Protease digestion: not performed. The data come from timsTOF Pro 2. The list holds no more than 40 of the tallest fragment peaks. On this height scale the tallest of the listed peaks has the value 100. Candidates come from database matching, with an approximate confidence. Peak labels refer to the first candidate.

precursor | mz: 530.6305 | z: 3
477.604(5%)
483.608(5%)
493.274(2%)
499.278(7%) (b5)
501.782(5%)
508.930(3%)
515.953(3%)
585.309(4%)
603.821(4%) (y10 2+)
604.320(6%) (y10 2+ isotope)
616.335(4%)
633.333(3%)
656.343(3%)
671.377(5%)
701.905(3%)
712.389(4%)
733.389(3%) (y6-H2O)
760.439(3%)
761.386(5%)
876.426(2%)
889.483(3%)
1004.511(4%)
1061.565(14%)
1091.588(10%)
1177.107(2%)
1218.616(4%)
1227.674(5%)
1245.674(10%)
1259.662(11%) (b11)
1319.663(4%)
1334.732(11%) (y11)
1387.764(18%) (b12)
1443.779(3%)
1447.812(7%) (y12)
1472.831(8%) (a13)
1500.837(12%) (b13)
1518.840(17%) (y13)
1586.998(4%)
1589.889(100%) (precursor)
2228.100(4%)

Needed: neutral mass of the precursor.
The m/z less the proton mass (1.00728), all multiplied by 3, is 1588.870 Da.

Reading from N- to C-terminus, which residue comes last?
Alanine, A.

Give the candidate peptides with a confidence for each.
#1 AALKDIRAQYEKLA - high

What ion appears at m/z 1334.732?
Peak m/z 1334.732 -> y11: the last 11 residues (KDIRAQYEKLA), charge 1+.

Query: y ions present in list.
y10, y11, y12 and y13.